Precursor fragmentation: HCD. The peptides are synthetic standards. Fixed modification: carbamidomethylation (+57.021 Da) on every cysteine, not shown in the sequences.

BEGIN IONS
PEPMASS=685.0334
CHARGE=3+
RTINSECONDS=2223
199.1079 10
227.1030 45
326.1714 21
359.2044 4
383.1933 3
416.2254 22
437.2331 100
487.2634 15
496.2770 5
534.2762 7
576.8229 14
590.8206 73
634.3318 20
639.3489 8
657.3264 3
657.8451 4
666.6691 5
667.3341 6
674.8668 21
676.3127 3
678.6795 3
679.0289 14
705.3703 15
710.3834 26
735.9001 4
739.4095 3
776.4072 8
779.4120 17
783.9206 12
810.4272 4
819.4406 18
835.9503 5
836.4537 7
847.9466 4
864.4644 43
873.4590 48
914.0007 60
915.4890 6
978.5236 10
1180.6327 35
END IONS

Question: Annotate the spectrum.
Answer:
y9++: 437.2331
b12++: 590.8206
y19++: 914.0007
y9: 873.4590
b2: 227.1030
y18++: 864.4644
b12: 1180.6327
b15++: 710.3834
y4: 416.2254
b14++: 674.8668
b3: 326.1714
y6: 634.3318
b17++: 819.4406
y16++: 779.4120
y7: 705.3703
y5: 487.2634
precursor-H2O+++: 679.0289
b16++: 783.9206
y20++: 978.5236
a2: 199.1079
b13++: 639.3489
y8: 776.4072
b11++: 534.2762
y17++ isotope: 836.4537
b5: 496.2770
y17++: 835.9503
y3: 359.2044
y14++: 657.8451
y15++: 735.9001
b17-H2O++: 810.4272
b18++: 847.9466
b4: 383.1933
b7: 739.4095

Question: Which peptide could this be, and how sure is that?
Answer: PEVGLSRPSSGLPAAFAGPSR - 99%

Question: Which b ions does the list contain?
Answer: b2, b3, b4, b5, b7, b11, b12, b13, b14, b15, b16, b17 and b18.